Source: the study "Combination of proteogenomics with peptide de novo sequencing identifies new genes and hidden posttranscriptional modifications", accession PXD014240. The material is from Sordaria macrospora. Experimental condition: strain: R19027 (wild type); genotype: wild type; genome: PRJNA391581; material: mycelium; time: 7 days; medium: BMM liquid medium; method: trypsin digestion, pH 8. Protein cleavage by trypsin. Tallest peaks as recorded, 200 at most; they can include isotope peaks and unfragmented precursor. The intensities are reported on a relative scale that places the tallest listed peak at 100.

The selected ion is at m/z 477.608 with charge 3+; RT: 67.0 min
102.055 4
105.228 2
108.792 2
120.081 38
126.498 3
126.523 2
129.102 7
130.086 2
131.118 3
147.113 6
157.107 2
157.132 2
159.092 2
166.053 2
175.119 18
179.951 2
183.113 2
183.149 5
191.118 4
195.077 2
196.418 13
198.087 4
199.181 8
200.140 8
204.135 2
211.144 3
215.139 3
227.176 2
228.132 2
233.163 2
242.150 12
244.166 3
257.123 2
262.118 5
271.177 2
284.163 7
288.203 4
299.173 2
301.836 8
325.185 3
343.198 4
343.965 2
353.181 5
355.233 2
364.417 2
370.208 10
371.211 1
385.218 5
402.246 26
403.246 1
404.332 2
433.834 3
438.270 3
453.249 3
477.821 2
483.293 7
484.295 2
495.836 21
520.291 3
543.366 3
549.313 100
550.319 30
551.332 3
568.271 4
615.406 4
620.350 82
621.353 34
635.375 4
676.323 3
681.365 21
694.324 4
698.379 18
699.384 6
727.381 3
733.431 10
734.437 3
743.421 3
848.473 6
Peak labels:
- y_1+, 175.119
- y_2+, 288.203
- y_3+, 402.246
- y_4+, 549.313
- y_5+, 620.350
- y_6+, 733.431
- b_2+, 242.150
- b_3+, 299.173
- b_4+, 370.208
- b_5+, 483.293
- b_7+, 698.379
- y_1-H2O+, 157.107
- y_3-NH3+, 385.218
- b_4-NH3+, 353.181
- b_7-NH3+, 681.365
- a_3+, 271.177
- int. IT, 215.139
- int. QGA, 257.123
- int. FN, 262.118
- int. GAIT, 343.198
- imm. F, 120.081
- b_4+ isotope, 371.211
- y_3+ isotope, 403.246
- b_5+ isotope, 484.295
- y_4+ isotope, 550.319
- y_5+ isotope, 621.353
- b_7+ isotope, 699.384
- y_6+ isotope, 734.437
Peptide call: LQGAITNLAFNIR [99%]
Modifications: none | Formula: C64H107N19O18 | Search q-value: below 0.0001 | Organism: Sordaria macrospora | Neutral mass: 1429.802 Da | Order not fixed by the main ion series: L1-Q2, T6-N7